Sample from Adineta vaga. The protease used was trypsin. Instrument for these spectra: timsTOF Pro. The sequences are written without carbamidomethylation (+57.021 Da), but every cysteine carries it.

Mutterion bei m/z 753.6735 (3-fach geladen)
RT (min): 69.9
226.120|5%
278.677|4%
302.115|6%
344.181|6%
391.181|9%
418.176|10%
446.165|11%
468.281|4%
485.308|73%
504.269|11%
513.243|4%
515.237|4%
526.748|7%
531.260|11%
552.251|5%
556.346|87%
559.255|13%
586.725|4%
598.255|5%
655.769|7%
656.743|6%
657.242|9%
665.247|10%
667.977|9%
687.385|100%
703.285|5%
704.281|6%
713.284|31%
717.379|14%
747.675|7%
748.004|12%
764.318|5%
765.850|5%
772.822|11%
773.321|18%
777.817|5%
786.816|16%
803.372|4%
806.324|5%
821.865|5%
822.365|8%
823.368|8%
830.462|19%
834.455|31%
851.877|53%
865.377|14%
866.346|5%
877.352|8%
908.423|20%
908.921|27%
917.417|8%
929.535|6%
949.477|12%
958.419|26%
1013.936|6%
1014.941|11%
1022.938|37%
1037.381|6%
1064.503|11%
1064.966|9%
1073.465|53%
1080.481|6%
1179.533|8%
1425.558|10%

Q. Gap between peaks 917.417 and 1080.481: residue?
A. The gap comes to 163.064. The residue that fits is tyrosine (Y), residue mass 163.063.

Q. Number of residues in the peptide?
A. 18 residues in total.

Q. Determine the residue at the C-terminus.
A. Lysine (K).

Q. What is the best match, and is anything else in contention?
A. ITEWSHYYDDDFMAPQLK - 99%

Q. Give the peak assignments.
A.
| m/z | ion |
|---|---|
| 687.385 | y6 |
| 556.346 | y5 |
| 485.308 | y4 |
| 1073.465 | y17^2 |
| 1022.938 | y16^2 |
| 834.455 | y7 |
| 713.284 | b11^2 |
| 958.419 | y15^2 |
| 786.816 | b12^2 |
| 865.377 | y14^2 |
| 748.004 | p-NH3^3 |
| 949.477 | y8 |
| 1064.503 | y9 |
| 1425.558 | b11 |
| 1179.533 | y10 |
| 917.417 | b7 |
| 822.365 | y13^2 M+1 |
| 655.769 | b10^2 |
| 747.675 | p-H2O^3 |
| 1013.936 | y16-H2O^2 |
| 344.181 | b3 |
| 1080.481 | b8 |
| 704.281 | b11-H2O^2 |
| 598.255 | b9^2 |
| 821.865 | y13^2 |
| 777.817 | b12-H2O^2 |
| 226.120 | internal PQ |
| 278.677 | y5^2 |
| 468.281 | y4-NH3 |